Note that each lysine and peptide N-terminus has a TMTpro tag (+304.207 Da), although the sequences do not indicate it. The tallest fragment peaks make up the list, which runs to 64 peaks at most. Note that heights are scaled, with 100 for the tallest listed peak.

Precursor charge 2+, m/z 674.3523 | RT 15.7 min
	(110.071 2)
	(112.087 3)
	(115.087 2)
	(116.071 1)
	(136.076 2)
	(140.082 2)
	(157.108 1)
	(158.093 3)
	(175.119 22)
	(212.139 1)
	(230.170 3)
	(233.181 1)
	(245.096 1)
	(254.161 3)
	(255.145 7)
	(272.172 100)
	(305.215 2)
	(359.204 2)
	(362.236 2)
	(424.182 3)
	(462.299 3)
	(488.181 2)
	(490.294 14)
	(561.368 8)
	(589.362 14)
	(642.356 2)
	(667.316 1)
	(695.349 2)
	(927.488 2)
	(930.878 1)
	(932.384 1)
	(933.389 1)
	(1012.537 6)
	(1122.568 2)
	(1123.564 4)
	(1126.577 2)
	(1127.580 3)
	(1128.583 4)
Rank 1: GQVPM(ox)QDPR
Match confidence: 0.99
Also possible: none
Elemental formula: C50[13C]7H95N15[15N]2O18S
Calculated monoisotopic mass: 1346.6937 Da
Intensity explained: 83%
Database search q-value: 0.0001
Protein: Cleavage stimulation factor subunit 2 (CSTF2, P33240)
Location: 295-303
Protein's organism: Homo sapiens
Precursor neutral mass: 1346.690 Da
Order taken from the database: P4-D7
Assigned peaks:
y2: 272.17
y1: 175.12
b2: 490.29
b3: 589.36
a3: 561.37
y2-NH3: 255.15
b7-CH4SO: 1012.54
y1-NH3: 158.09
a2: 462.30
immonium R-NH3: 112.09
y2-H2O: 254.16
b1: 362.24
intact tag: 305.22
precursor-CH4SO^2: 642.36
y6-CH4SO: 695.35
internal PM(ox)QD: 488.18
internal PM(ox): 245.10
y1-H2O: 157.11

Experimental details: Taxonomy: Homo sapiens. Sample details: strain: LNCaP; material: nuclear lysate. Proteins were digested with trypsin. Fragmentation: HCD; instrument: Orbitrap Exploris 480.